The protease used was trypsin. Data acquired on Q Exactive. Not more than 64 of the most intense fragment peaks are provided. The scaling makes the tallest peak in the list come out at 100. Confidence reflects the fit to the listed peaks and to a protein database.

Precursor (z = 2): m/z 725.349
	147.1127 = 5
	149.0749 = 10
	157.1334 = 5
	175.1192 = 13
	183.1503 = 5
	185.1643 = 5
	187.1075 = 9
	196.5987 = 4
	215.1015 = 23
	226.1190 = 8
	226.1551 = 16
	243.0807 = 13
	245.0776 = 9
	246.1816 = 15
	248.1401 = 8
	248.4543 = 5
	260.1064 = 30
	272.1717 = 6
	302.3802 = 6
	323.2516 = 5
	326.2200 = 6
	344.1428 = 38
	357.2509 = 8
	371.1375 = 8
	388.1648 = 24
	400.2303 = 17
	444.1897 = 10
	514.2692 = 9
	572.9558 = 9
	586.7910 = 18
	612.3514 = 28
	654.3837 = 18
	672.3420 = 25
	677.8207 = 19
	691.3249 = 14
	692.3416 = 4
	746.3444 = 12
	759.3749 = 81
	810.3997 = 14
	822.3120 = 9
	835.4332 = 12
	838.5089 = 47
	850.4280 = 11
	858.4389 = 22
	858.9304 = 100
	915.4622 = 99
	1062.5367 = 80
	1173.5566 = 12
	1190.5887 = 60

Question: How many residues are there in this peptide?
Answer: It contains 13 residues.

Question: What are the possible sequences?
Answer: MQQFGVSGTNPQR
Confidence: 99%
Could also be: none

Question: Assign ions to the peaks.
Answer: 175.1192 -> y1; 187.1075 -> internal VS; 226.1190 -> internal PQ; 243.0807 -> b2-NH3; 260.1064 -> b2; 371.1375 -> b3-NH3; 388.1648 -> b3; 400.2303 -> y3; 514.2692 -> y4; 586.7910 -> y11-H2O²⁺; 672.3420 -> y6; 691.3249 -> b6; 759.3749 -> y7; 858.4389 -> y8; 915.4622 -> y9; 1062.5367 -> y10; 1173.5566 -> y11-NH3; 1190.5887 -> y11

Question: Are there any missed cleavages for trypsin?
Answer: There are none.

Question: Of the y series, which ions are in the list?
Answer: y1, y3, y4, y6, y7, y8, y9, y10 and y11.